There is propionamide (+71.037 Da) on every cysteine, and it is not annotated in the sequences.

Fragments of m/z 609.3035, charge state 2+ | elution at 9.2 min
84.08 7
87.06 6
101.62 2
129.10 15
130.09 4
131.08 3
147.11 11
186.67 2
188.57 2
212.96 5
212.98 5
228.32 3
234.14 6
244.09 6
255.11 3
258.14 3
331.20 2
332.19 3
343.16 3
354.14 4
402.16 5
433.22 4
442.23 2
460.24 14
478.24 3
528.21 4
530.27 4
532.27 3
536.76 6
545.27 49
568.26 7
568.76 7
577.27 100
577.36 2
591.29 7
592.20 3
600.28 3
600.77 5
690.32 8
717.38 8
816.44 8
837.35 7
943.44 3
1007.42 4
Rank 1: GTNEVEKPSEK
Confidence in the match: very strong
Lower-ranked matches: none found
Elemental formula: C50H84N14O21
Monoisotopic mass: 1216.5935 Da
Precursor mass error: -0.9 ppm
Matched intensity: 26%
Cleavages seen: 5 of 10
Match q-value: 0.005
Order not fixed by the main ion series: G1-T2, N3-E4, E6-K7, P8-E10
Fragment ions: 147.11: y1 +K | 460.24: y4 +PSE | 717.38: y6 +EK | 816.44: y7 +V | 530.27: y9^2 +NE | 402.16: b4 | 129.10: y1-H2O | 130.09: y1-NH3 | 258.14: y2-H2O | 442.23: y4-H2O | 255.11: b3-H2O | 131.08: a2 | 84.08: imm K-NH3 | 87.06: imm N

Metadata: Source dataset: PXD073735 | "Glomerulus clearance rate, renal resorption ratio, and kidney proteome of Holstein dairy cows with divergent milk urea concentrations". Organism of origin: Bos taurus. Experimental condition: strain: German Holstein; material: kidney cortex and medulla; medium: total mixed ration, 15% crude protein. Digested with trypsin. Measured on Q Exactive HF.